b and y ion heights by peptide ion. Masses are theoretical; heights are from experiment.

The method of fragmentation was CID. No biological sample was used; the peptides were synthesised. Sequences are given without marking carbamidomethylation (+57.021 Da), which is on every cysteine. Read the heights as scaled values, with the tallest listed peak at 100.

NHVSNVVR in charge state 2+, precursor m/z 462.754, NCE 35
175.119 19 y1
244.153 5 y4 2+
252.109 57 b2
274.187 2 y2
276.630 1 b5 2+
326.164 2 b6 2+
337.203 4 y6 2+
351.178 31 b3
373.256 6 y3
375.698 8 b7 2+
405.733 39 y7 2+
438.210 15 b4
487.299 9 y4
552.253 6 b5
574.331 77 y5
673.399 100 y6
750.389 18 b7

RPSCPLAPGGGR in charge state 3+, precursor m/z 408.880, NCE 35
145.085 1 y3 2+
171.100 1 b3 2+
175.119 1 y1
222.122 52 y5 2+
232.140 1 y2
251.116 1 b4 2+
254.161 1 b2
257.640 5 y6 2+
289.162 2 y3
299.642 3 b5 2+
314.182 1 y7 2+
341.193 1 b3
346.183 7 y4
356.184 19 b6 2+
362.709 3 y8 2+
391.703 100 b7 2+
440.229 2 b8 2+
443.236 64 y5
468.740 1 b9 2+
486.240 1 y10 2+
497.250 1 b10 2+
501.224 2 b4
514.273 10 y6
525.761 7 b11 2+
534.766 1 y11 2+
598.277 1 b5
627.357 1 y7
711.361 4 b6
724.410 1 y8
782.398 17 b7

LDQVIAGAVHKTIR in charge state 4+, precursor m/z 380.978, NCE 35
144.605 1 y2 2+
173.120 1 y4 3+
175.119 1 y1
195.129 1 y3 2+
229.118 1 b2
259.176 1 y4 2+
275.508 1 y7 3+
288.203 1 y2
294.515 4 y8 3+
318.194 25 y9 3+
327.706 1 y5 2+
355.889 9 y10 3+
357.177 5 b3
388.912 1 y11 3+
389.251 1 y3
412.759 3 y7 2+
441.269 33 y8 2+
456.245 41 b4
469.940 3 y13 3+
476.788 100 y9 2+
502.780 1 b10 2+
517.346 1 y4
533.330 9 y10 2+
566.827 1 b11 2+
569.329 13 b5
582.864 1 y11 2+
617.351 1 b12 2+
640.366 1 b6
654.405 1 y5
673.893 1 b13 2+
697.388 1 b7
704.407 1 y13 2+
753.473 1 y6
768.425 1 b8

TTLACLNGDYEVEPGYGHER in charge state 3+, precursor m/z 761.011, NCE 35
304.162 1 y2
316.187 2 b3
387.224 6 b4
408.193 23 y7 2+
441.220 1 y3
472.715 6 y8 2+
498.242 7 y4
522.249 3 y9 2+
547.254 5 b5
660.339 8 b6
661.305 8 y5
668.302 19 y11 2+
718.327 10 y6
725.815 15 y12 2+
754.326 3 y13 2+
774.381 5 b7
811.348 50 y14 2+
815.379 36 y7
831.403 1 b8
867.890 50 y15 2+
944.422 10 y8
946.430 2 b9
947.905 90 y16 2+
983.423 100 y17 2+
989.436 3 b18 2+
1039.965 70 y18 2+
1043.490 4 y9
1053.957 2 b19 2+
1090.489 3 y19 2+
1109.493 2 b10
1172.533 1 y10
1238.536 7 b11
1335.596 2 y11
1337.604 2 b12
1450.623 1 y12
1466.647 4 b13
1620.721 1 b15

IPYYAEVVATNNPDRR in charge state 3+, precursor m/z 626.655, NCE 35
175.119 1 y1
211.144 2 b2
223.627 1 y3 2+
272.154 1 y4 2+
329.175 1 y5 2+
331.220 4 y2
374.207 2 b3
386.196 1 y6 2+
436.720 1 y7 2+
446.247 1 y3
472.239 2 y8 2+
521.773 6 y9 2+
537.271 2 b4
543.300 1 y4
571.307 4 y10 2+
608.308 17 b5
635.829 5 y11 2+
657.343 1 y5
671.347 22 y12 2+
737.350 1 b6
752.879 37 y13 2+
771.386 1 y6
834.410 100 y14 2+
836.419 3 b7
852.423 1 b15 2+
872.433 1 y7
882.937 64 y15 2+
935.487 1 b8
943.470 1 y8
1006.524 1 b9
1042.539 1 y9
1107.572 1 b10
1141.607 1 y10
1221.615 1 b11
1335.658 1 b12
1547.738 2 b14

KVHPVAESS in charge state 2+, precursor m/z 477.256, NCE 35
193.082 13 y2
228.171 4 b2
281.179 1 b5 2+
316.698 2 b6 2+
322.124 3 y3
363.674 1 y7 2+
365.230 84 b3
381.219 18 b7 2+
393.162 6 y4
413.209 1 y8 2+
424.735 69 b8 2+
462.282 2 b4
492.230 1 y5
561.351 22 b5
589.283 100 y6
632.388 16 b6
726.342 9 y7
761.430 35 b7
825.410 2 y8
848.462 8 b8

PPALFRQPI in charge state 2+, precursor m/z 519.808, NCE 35
195.113 3 b2
229.155 11 y2
257.161 1 y4 2+
266.150 5 b3
330.695 1 y5 2+
341.705 2 b6 2+
357.213 3 y3
379.234 7 b4
387.237 1 y6 2+
405.735 15 b7 2+
422.756 1 y7 2+
454.261 6 b8 2+
471.282 100 y8 2+
513.314 6 y4
526.302 1 b5
660.383 29 y5
682.404 5 b6
773.467 26 y6
810.462 6 b7
844.504 23 y7
907.515 1 b8
941.557 30 y8

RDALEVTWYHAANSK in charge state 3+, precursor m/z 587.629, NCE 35
174.598 1 y3 2+
210.116 1 y4 2+
234.145 4 y2
272.135 4 b2
293.153 1 b5 2+
314.164 29 y6 2+
342.687 3 b6 2+
343.172 5 b3
348.188 8 y3
393.211 13 b7 2+
395.696 19 y7 2+
419.225 25 y4
456.257 25 b4
486.251 4 b8 2+
488.735 28 y8 2+
490.262 55 y5
539.259 28 y9 2+
585.299 1 b5
627.321 100 y6
636.312 38 b10 2+
653.315 2 y11 2+
671.831 35 b11 2+
684.367 47 b6
707.349 30 b12 2+
709.857 1 y12 2+
745.375 4 y13 2+
764.371 31 b13 2+
785.415 64 b7
790.384 74 y7
802.889 2 y14 2+
807.887 25 b14 2+
971.495 38 b8
976.464 25 y8
1077.511 10 y9
1134.558 28 b9
1176.580 1 y10
1271.617 1 b10
1305.622 1 y11
1342.654 1 b11
1413.691 1 b12
1418.706 1 y12

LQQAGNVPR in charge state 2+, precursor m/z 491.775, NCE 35
175.119 2 y1
242.150 36 b2
243.145 4 y4 2+
272.172 38 y2
370.208 12 b3
371.204 14 y7 2+
371.240 14 y3
435.233 7 y8 2+
441.246 11 b4
485.283 3 y4
498.267 1 b5
542.305 24 y5
612.310 3 b6
613.342 30 y6
711.378 16 b7
741.400 100 y7
808.431 1 b8
869.459 1 y8

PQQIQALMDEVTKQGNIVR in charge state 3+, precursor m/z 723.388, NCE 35
226.119 8 b2
251.161 1 y4 2+
274.187 2 y2
279.672 1 y5 2+
343.701 1 y6 2+
354.177 11 b3
387.271 1 y3
407.748 2 y7 2+
458.272 4 y8 2+
467.261 11 b4
501.314 3 y4
507.806 4 y9 2+
558.336 13 y5
572.328 8 y10 2+
595.320 5 b5
629.841 15 y11 2+
666.357 10 b6
686.394 23 y6
695.361 11 y12 2+
751.903 13 y13 2+
779.441 13 b7
787.422 27 y14 2+
805.914 2 b14 2+
814.489 7 y7
834.425 1 b15 2+
851.451 32 y15 2+
891.446 2 b16 2+
907.993 47 y16 2+
910.482 3 b8
915.537 13 y8
972.023 100 y17 2+
1014.605 3 y9
1025.508 7 b9
1036.052 8 y18 2+
1143.648 3 y10
1154.551 2 b10
1253.620 2 b11
1258.675 3 y11
1354.667 1 b12
1389.715 2 y12
1482.762 1 b13
1502.800 1 y13
1573.837 1 y14
1701.895 1 y15

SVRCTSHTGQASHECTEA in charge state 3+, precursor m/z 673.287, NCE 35
219.098 4 y2
252.123 3 b4 2+
320.145 8 y3
343.209 1 b3
414.693 27 b7 2+
452.677 1 y8 2+
465.217 48 b8 2+
480.176 12 y4
493.727 18 b9 2+
503.239 3 b4
545.217 1 y10 2+
557.757 53 b10 2+
593.275 37 b11 2+
595.741 30 y11 2+
604.287 4 b5
609.218 16 y5
636.791 100 b12 2+
691.319 24 b6
705.321 47 b13 2+
746.277 10 y6
769.842 82 b14 2+
828.378 27 b7
833.309 19 y7
849.857 93 b15 2+
900.381 70 b16 2+
904.346 15 y8
916.376 1 y16 2+
929.426 3 b8
964.902 36 b17 2+
965.910 1 y17 2+
986.447 1 b9
1032.405 6 y9
1089.427 9 y10
1185.543 2 b11
1190.474 11 y11
1272.575 1 b12
1327.533 1 y12